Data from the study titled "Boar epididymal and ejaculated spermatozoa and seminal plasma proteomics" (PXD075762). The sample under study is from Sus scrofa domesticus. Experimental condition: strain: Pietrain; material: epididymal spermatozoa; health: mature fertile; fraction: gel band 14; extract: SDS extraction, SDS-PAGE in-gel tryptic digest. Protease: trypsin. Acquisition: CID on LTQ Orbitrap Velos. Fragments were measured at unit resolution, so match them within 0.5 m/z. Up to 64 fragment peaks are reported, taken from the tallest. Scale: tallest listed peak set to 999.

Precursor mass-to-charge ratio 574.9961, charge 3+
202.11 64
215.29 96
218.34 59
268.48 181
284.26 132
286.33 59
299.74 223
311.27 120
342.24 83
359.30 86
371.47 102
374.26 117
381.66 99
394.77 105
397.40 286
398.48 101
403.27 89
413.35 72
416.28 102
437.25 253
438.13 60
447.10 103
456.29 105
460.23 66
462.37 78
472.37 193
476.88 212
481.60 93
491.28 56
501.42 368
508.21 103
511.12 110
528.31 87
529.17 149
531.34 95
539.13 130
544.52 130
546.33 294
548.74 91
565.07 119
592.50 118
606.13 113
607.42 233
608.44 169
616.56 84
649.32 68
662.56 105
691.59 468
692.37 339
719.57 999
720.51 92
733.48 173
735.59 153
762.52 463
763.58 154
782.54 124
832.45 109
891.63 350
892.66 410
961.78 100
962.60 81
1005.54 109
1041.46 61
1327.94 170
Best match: (-17.03)-QLRPGALLEAFFHLK
Confidence: high
Lower-ranked matches: none
Mods: cyclisation to pyroglutamate on the N-terminus; Precursor error: +2.8 ppm; Intensity explained: 35%; Bond coverage: 7 of 14; Neutral mass: 1721.966 Da
Matched peaks: 268.48 -> b5++, 397.40 -> y3, 398.48 -> y3 M+1, 472.37 -> b9-H2O++, 481.60 -> b9++, 544.52 -> y4, 691.59 -> y5, 719.57 -> b7, 720.51 -> b7 M+1, 762.52 -> y6, 763.58 -> y6 M+1, 891.63 -> y7, 961.78 -> b9